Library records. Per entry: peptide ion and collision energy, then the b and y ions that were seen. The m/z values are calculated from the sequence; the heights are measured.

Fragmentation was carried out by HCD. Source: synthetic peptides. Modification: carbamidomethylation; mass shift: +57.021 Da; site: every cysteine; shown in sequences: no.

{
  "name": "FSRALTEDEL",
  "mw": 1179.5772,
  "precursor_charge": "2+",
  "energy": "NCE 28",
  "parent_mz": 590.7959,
  "mass": [132.1019, 235.1077, 261.1445, 376.1714, 391.2088, 460.7273, 462.2459, 525.2485, 575.3300, 606.2617, 676.3777, 805.4203, 920.4472, 1033.5160, 1049.4899],
  "h": [64, 4, 10, 6, 9, 44, 10, 18, 54, 6, 33, 63, 100, 5, 90],
  "ann": ["y1", "b2", "y2", "y3", "b3", "b8(2+)", "b4", "b9(2+)", "b5", "y5", "b6", "b7", "b8", "y9", "b9"]
}

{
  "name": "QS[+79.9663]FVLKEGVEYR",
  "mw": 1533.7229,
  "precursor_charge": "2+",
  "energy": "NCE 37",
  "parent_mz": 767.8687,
  "mass": [175.1190, 338.1823, 440.7298, 467.2249, 497.2718, 566.2933, 620.3402, 623.3148, 752.3574, 880.4523, 993.5364, 1092.6047, 1239.6732],
  "h": [33, 62, 12, 7, 8, 5, 5, 71, 100, 95, 82, 22, 8],
  "ann": ["y1", "y2", "y7(2+)", "y3", "y8(2+)", "y4", "y10(2+)", "y5", "y6", "y7", "y8", "y9", "y10"]
}

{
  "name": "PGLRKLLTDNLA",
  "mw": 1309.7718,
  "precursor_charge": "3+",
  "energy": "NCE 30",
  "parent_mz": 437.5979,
  "mass": [155.0815, 203.1390, 268.1656, 333.2265, 389.7685, 424.2667, 440.2924, 497.8058, 552.3616, 554.8273, 611.3693, 665.4457, 778.5298, 879.5775, 1108.6473],
  "h": [5, 8, 1, 2, 8, 5, 22, 32, 2, 100, 9, 5, 7, 4, 2],
  "ann": ["b2", "y2", "b3", "b6(2+)", "b7(2+)", "b4", "b8(2+)", "b9(2+)", "b5", "b10(2+)", "b11(2+)", "b6", "b7", "b8", "b10"]
}

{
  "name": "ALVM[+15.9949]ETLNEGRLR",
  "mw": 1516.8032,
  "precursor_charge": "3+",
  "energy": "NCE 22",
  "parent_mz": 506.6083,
  "mass": [185.1284, 251.1664, 284.1969, 429.2512, 431.2323, 479.7751, 544.2964, 617.8141, 667.3483, 723.8903],
  "h": [23, 1, 6, 3, 3, 8, 25, 77, 100, 3],
  "ann": ["b2", "y4(2+)", "b3", "y7(2+)", "b4", "y8(2+)", "y9(2+)", "y10(2+)", "y11(2+)", "y12(2+)"]
}

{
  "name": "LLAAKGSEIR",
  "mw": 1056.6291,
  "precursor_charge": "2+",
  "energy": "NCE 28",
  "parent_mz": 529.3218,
  "mass": [175.1190, 227.1754, 288.2030, 298.2125, 345.2007, 369.2496, 380.7192, 416.2378, 417.2456, 472.7798, 497.3446, 504.2776, 554.3661, 561.2991, 689.3940, 760.4312, 770.4407, 831.4683, 883.5247, 944.5524],
  "h": [11, 48, 41, 37, 12, 12, 15, 100, 2, 51, 3, 5, 2, 67, 29, 25, 11, 53, 1, 2],
  "ann": ["y1", "b2", "y2", "b3", "y6(2+)", "b4", "y7(2+)", "y8(2+)", "y3", "y9(2+)", "b5", "y4", "b6", "y5", "y6", "y7", "b8", "y8", "b9", "y9"]
}

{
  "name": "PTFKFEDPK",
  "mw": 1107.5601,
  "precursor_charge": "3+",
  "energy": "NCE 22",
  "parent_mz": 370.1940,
  "mass": [147.1128, 199.1077, 244.1656, 311.1734, 346.1761, 375.6947, 433.2082, 474.2711, 506.2609, 635.3035],
  "h": [7, 6, 87, 1, 2, 2, 100, 1, 4, 2],
  "ann": ["y1", "b2", "y2", "b5(2+)", "b3", "b6(2+)", "b7(2+)", "b4", "y8(2+)", "y5"]
}

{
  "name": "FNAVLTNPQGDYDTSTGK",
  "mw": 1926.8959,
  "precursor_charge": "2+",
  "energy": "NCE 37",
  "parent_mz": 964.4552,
  "mass": [147.1128, 204.1343, 262.1186, 305.1819, 333.1557, 392.2140, 432.2242, 493.2617, 545.3082, 584.7595, 608.2886, 646.3559, 771.3519, 886.3788, 943.4003, 1071.4589, 1168.5117, 1282.5546, 1383.6023, 1496.6864],
  "h": [4, 11, 97, 13, 100, 15, 8, 24, 1, 5, 14, 1, 18, 5, 24, 4, 47, 6, 5, 4],
  "ann": ["y1", "y2", "b2", "y3", "b3", "y4", "b4", "y5", "b5", "y11(2+)", "y6", "b6", "y7", "y8", "y9", "y10", "y11", "y12", "y13", "y14"]
}

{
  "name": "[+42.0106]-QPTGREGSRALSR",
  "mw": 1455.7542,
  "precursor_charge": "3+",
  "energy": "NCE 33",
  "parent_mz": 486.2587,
  "mass": [175.1190, 262.1510, 301.6903, 373.7170, 375.2350, 438.2383, 446.2722, 506.2520, 544.7996, 582.2994, 595.3234, 598.3126, 641.8286, 643.8499, 711.3420],
  "h": [41, 5, 3, 100, 8, 10, 26, 15, 5, 5, 8, 3, 10, 100, 13],
  "ann": ["y1", "y2", "y5(2+)", "y7(2+)", "y3", "y8(2+)", "y4", "b9(2+)", "y10(2+)", "b5", "y11(2+)", "b11(2+)", "b12(2+)", "y12(2+)", "b6"]
}

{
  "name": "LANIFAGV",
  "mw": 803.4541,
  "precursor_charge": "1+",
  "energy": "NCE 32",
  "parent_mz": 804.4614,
  "mass": [175.1077, 185.1284, 246.1448, 299.1714, 393.2133, 412.2554, 559.3239, 630.3610, 687.3824],
  "h": [3, 11, 3, 100, 7, 21, 10, 8, 2],
  "ann": ["y2", "b2", "y3", "b3", "y4", "b4", "b5", "b6", "b7"]
}

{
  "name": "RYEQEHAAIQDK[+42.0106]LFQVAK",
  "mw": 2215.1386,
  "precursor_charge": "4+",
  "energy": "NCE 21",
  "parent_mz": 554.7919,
  "mass": [147.1128, 218.1499, 296.6763, 317.2183, 353.2183, 438.2711, 445.2769, 493.2279, 495.7846, 504.5794, 542.2741, 549.7700, 591.2969, 592.3453, 613.7993, 667.0059, 671.3127, 705.4294, 756.3655, 812.9075, 950.4710, 990.5618],
  "h": [12, 8, 11, 8, 9, 8, 13, 9, 9, 42, 13, 23, 4, 100, 16, 12, 35, 64, 84, 25, 4, 10],
  "ann": ["y1", "y2", "y5(2+)", "y3", "y6(2+)", "y7(2+)", "y4", "b8(2+)", "y8(2+)", "b12(3+)", "b13(3+)", "b9(2+)", "b14(3+)", "y5", "b10(2+)", "b16(3+)", "b11(2+)", "y6", "b12(2+)", "b13(2+)", "b15(2+)", "y8"]
}

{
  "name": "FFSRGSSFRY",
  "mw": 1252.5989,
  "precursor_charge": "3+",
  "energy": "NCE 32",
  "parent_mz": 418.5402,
  "mass": [182.0812, 338.1823, 436.7223, 480.2383, 485.2507, 553.7725, 572.2827, 659.3148, 716.3362, 769.3628],
  "h": [8, 2, 2, 66, 2, 100, 3, 3, 16, 4],
  "ann": ["y1", "y2", "y7(2+)", "y8(2+)", "y3", "y9(2+)", "y4", "y5", "y6", "b7"]
}